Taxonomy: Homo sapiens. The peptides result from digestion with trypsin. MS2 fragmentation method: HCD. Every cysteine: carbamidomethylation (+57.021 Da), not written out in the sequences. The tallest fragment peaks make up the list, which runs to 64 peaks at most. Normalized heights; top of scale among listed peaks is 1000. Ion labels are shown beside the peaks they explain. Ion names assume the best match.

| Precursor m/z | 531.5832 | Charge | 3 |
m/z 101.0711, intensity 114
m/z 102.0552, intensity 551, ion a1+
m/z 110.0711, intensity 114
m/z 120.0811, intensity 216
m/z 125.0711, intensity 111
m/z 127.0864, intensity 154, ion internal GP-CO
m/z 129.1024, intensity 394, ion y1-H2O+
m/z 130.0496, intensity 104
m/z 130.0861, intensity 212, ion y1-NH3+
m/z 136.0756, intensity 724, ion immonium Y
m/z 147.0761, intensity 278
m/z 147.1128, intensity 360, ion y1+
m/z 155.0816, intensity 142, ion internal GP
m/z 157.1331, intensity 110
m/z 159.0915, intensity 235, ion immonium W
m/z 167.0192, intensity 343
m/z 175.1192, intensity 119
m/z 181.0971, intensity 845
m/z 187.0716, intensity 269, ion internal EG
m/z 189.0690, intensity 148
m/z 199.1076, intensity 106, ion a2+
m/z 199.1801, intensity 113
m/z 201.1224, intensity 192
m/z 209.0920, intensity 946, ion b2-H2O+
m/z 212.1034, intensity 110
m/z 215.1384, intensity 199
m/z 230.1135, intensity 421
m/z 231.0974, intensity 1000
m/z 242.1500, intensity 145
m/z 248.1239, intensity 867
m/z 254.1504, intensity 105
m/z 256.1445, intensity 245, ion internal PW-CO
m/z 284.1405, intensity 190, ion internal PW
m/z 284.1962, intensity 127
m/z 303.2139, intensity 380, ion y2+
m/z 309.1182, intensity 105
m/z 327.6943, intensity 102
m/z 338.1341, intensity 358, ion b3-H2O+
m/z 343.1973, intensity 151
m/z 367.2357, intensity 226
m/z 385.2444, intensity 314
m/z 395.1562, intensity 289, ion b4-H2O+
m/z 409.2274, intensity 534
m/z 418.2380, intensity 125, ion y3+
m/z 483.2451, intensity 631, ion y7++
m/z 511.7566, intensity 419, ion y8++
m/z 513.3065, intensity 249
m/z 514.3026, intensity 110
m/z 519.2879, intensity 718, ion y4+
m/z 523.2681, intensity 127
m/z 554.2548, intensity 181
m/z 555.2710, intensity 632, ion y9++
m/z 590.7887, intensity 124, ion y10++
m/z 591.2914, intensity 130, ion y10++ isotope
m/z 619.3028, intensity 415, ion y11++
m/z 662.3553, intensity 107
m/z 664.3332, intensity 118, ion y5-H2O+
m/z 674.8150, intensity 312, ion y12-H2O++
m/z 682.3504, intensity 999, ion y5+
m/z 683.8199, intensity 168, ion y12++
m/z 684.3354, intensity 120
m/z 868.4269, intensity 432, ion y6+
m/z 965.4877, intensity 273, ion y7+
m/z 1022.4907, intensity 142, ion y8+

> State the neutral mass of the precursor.
That works out to 1591.728 Da: (m/z − 1.00728) × 3.

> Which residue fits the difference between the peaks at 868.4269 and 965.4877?
For a gap of 97.0608, the match is proline (P), with residue mass 97.0528.

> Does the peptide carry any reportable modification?
None to report.

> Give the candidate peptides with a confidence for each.
1) EPEGASGPWYTDRK (0.99)

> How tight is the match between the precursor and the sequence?
The calculated value is m/z 531.5828, and the resulting error is +0.7 ppm.

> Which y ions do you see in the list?
y1, y2, y3, y4, y5, y6, y7, y8, y9, y10, y11 and y12.

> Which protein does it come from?
Sodium-coupled neutral amino acid transporter 7 (SLC38A7, Q9NVC3), residues 164 to 177.

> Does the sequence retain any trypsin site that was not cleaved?
No cut occurred after R13, so the count is 1.